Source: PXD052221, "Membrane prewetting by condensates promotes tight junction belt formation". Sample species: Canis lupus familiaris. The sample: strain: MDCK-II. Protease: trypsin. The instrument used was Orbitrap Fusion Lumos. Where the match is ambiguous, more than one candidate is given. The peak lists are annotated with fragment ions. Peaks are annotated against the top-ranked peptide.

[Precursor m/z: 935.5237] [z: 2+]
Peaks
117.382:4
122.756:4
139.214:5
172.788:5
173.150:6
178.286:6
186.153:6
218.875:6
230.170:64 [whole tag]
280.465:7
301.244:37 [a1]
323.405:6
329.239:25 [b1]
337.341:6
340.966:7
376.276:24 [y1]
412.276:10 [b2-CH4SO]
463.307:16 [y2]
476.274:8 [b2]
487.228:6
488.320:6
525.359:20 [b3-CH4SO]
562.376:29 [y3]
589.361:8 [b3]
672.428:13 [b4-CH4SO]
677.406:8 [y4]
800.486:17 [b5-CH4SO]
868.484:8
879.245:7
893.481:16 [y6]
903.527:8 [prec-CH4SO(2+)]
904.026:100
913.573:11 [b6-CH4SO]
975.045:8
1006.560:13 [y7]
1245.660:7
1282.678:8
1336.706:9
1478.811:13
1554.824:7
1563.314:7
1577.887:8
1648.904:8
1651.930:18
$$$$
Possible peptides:
#1 [+229.1629]-VM[+15.9949]LFQISEDVSK[+229.1629] - high
PTMs: a TMT 6/10/11-plex tag on the N-terminus, oxidation on M2 and a TMT 6/10/11-plex tag on K12
Molecular formula: C78[13C]8H142N16[15N]2O25S
Theoretical neutral mass: 1869.0323 Da
Matched intensity: 53%
Backbone bonds with an ion: 9 of 11
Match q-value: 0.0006
Taxon: Canis lupus
Measured neutral mass: 1869.033 Da
Order taken from the database: F4-Q5, S7-E8